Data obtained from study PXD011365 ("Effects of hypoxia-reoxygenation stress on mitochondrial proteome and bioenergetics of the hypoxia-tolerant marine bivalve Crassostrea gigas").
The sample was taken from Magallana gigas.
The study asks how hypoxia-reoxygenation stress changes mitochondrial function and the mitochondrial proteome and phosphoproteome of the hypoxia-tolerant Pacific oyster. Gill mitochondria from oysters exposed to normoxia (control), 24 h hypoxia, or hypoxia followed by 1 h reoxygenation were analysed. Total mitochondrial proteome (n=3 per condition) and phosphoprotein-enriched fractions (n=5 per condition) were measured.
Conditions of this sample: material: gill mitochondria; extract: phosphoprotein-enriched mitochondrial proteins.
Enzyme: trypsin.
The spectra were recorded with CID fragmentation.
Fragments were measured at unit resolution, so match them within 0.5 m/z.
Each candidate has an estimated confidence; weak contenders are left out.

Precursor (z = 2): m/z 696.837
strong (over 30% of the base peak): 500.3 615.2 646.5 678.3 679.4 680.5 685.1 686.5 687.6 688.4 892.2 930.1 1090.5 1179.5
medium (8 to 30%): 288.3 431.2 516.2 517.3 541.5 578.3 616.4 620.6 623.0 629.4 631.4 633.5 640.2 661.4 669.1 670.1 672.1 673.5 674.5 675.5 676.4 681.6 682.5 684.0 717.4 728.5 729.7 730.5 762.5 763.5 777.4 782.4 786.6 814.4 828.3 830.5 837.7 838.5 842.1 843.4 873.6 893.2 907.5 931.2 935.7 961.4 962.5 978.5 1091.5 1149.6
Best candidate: NVSDFLAESDAPK (prob. 0.98)
Calculated monoisotopic mass: 1391.6569 Da
Matched intensity: 16%
Precursor neutral mass: 1391.659 Da
Stretches of unproven order: N1-V2, S3-F5, E8-A11, P12-K13
Peak identities: 646.5 = y6, 687.6 = parent-H2O(2+), 717.4 = y7, 830.5 = y8, 1149.6 = b11, 1179.5 = y11